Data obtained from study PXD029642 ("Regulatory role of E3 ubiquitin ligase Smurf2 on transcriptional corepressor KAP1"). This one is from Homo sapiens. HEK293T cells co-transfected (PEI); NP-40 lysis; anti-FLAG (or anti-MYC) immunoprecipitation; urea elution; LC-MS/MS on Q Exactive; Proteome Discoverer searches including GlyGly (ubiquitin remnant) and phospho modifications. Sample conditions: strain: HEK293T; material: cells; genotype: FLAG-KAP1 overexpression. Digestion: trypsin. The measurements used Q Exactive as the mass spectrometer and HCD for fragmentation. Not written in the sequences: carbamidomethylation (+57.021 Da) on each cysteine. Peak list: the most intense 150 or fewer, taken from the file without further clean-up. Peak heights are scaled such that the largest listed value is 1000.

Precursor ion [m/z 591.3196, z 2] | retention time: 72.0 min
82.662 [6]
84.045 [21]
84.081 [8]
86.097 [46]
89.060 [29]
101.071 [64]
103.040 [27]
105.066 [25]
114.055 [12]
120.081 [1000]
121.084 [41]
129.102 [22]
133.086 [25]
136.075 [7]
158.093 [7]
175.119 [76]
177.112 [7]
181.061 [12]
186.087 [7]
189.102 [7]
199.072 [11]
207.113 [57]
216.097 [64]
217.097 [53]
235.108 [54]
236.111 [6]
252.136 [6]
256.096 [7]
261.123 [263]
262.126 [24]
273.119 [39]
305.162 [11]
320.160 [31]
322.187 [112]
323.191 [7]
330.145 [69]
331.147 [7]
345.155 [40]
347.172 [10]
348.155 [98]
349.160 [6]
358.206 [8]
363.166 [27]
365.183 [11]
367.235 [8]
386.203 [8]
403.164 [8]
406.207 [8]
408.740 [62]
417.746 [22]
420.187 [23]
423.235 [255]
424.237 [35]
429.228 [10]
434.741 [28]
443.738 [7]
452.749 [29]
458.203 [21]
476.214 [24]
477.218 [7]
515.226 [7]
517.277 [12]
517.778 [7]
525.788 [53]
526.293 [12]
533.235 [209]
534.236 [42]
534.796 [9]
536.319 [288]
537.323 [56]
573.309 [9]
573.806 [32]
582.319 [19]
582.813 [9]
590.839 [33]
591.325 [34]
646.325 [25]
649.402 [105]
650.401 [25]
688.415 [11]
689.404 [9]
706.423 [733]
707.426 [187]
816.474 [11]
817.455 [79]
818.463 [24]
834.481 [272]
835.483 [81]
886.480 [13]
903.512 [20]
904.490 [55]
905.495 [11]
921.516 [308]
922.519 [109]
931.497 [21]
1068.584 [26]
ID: [+42.0106]-AFSQGLLTFR
How sure: 99%
Other candidates: none
PTMs: acetylation on the N-terminus | Mass error: +0.5 ppm | Intensity explained: 92% | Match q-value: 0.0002 | Protein's organism: Homo sapiens | Measured neutral mass: 1180.625 Da | Residues the ladder does not order: none
Identified fragments: 175.119 [y(1)], 322.187 [y(2)], 423.235 [y(3)], 536.319 [y(4)], 649.402 [y(5)], 706.423 [y(6)], 834.481 [y(7)], 417.746 [y(7)^2+], 921.516 [y(8)], 1068.584 [y(9)], 534.796 [y(9)^2+], 114.055 [b(1)], 261.123 [b(2)], 348.155 [b(3)], 476.214 [b(4)], 533.235 [b(5)], 646.325 [b(6)], 158.093 [y(1)-NH3], 305.162 [y(2)-NH3], 406.207 [y(3)-NH3], 688.415 [y(6)-H2O], 689.404 [y(6)-NH3], 816.474 [y(7)-H2O], 817.455 [y(7)-NH3], 408.740 [y(7)-H2O^2+], 903.512 [y(8)-H2O], 904.490 [y(8)-NH3], 452.749 [y(8)-NH3^2+], 525.788 [y(9)-H2O^2+], 330.145 [b(3)-H2O], 458.203 [b(4)-H2O], 515.226 [b(5)-H2O], 320.160 [a(3)], 582.319 [precursor-H2O^2+], 186.087 [int QG], 207.113 [int FS-CO], 216.097 [int SQ], 217.097 [int FS-H2O], 235.108 [int FS], 273.119 [int SQG], 345.155 [int FSQ-H2O], 363.166 [int FSQ], 386.203 [int SQGL], 420.187 [int FSQG], 84.045 [imm Q-NH3], 86.097 [imm L/I], 101.071 [imm Q], 120.081 [imm F], 121.084 [imm F M+1], 236.111 [int FS M+1], 262.126 [b(2) M+1], 323.191 [y(2) M+1], 331.147 [b(3)-H2O M+1], 349.160 [b(3) M+1], 424.237 [y(3) M+1], 477.218 [b(4) M+1], 526.293 [y(9)-H2O^2+ M+1], 534.236 [b(5) M+1], 537.323 [y(4) M+1], 650.401 [y(5) M+1], 707.426 [y(6) M+1], 818.463 [y(7)-NH3 M+1], 835.483 [y(7) M+1], 905.495 [y(8)-NH3 M+1], 922.519 [y(8) M+1]